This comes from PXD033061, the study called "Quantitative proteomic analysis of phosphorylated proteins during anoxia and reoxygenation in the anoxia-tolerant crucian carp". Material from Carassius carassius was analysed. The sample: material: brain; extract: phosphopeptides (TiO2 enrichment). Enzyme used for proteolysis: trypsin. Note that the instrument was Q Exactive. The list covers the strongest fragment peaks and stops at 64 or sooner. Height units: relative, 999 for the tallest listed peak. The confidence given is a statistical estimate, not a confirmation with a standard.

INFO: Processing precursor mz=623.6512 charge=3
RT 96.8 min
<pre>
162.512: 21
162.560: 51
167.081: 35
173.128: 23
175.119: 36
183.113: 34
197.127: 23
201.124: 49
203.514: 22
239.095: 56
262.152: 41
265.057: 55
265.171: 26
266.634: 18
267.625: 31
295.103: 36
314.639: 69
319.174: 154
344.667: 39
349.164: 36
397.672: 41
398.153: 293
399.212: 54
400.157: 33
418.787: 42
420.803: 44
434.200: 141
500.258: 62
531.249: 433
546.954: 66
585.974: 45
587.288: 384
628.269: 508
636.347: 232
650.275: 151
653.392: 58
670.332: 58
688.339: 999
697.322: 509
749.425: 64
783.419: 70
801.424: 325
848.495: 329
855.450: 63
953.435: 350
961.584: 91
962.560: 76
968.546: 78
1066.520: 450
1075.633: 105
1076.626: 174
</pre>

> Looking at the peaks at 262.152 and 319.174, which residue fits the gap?
The gap amounts to 57.022; the matching residue is glycine (G) at residue mass 57.021.

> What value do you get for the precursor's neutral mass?
1867.932 Da, from (m/z − 1.00728) × 3.

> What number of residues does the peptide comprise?
Number of residues: 17.

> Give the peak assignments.
y1: 175.119
y2: 262.152
y3: 319.174
b2: 201.124
b6: 636.347
b7: 749.425
b8: 848.495
b9: 961.584
b10: 1075.633
b2-H2O: 183.113
a2: 173.128

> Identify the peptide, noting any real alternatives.
LSANLHLVLNPS(ph)PNGSR (confidence 0.99)

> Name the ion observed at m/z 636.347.
m/z 636.347 is labelled b6, which refers to the first 6 residues (LSANLH), charge 1+.

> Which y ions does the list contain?
y1, y2 and y3.

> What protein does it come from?
E3 ubiquitin-protein ligase (LOC113047713, A0A6P6JYY2, Carassius auratus), residues 332 to 348.

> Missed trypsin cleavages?
None.